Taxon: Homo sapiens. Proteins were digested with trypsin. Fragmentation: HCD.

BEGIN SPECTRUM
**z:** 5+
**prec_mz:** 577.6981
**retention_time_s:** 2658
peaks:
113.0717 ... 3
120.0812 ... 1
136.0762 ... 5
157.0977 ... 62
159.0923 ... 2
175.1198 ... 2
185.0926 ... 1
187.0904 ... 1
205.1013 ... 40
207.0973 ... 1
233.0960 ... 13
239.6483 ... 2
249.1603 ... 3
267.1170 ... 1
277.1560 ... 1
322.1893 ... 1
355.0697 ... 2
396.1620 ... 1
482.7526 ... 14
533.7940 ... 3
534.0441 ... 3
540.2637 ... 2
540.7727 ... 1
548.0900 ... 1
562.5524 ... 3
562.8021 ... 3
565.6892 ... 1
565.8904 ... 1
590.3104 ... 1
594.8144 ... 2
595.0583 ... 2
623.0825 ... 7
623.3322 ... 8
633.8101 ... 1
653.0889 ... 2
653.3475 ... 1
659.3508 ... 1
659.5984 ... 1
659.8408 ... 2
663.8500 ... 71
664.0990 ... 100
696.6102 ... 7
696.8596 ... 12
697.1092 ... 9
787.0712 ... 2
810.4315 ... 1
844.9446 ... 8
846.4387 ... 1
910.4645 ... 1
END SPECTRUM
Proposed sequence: TMYLEDRTVRLQLWDTAGQERFR
Assignment confidence: 90%
Close rivals: none found
Modifications: none
Formula: C126H198N38O38S
Theoretical neutral mass: 2883.4450 Da
Intensity explained: 21%
Bond coverage: 9 of 22
Precursor neutral mass: 2883.454 Da
Order not fixed by the main ion series: T1-M2, L4-R7, T8-L13, T16-E20
Identified fragments: 120.08 = imm(F) | 136.08 = imm(Y) | 159.09 = imm(W) | 175.12 = y1+ | 205.10 = a2+ | 233.10 = b2+ | 239.65 = y3++ | 322.19 = y2+ | 396.16 = b3+ | 482.75 = y8++ | 540.26 = y9++ | 590.31 = y4-NH3+ | 659.35 = y16+++ | 810.43 = b13++